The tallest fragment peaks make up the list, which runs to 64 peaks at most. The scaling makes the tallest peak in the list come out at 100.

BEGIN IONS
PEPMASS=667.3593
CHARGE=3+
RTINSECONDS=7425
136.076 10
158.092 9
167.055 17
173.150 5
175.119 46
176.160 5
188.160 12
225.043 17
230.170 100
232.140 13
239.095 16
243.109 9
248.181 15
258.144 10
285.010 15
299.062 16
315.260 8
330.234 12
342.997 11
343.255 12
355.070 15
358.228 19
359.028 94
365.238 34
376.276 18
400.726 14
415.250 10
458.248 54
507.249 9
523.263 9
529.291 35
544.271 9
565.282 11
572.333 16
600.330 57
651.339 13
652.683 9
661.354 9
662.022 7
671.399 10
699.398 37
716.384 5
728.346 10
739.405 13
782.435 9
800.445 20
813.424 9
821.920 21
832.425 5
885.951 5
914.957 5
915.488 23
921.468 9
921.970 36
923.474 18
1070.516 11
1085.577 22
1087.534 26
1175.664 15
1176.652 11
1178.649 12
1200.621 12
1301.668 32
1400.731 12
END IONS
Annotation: no assignments
Possible identities: no peptide assigned
Measured neutral mass: 1999.056 Da

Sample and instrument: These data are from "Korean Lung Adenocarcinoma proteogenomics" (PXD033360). The specimen is from Homo sapiens. Recorded for this sample: material: lung tissue; clinical group: never-smoker lung adenocarcinoma without EGFR or ALK alteration; extract: tryptic peptides, high-pH reversed-phase fraction, global proteome; fraction: 12. Proteins were proteolysed with trypsin. The instrument was Q Exactive, and the fragmentation method was HCD.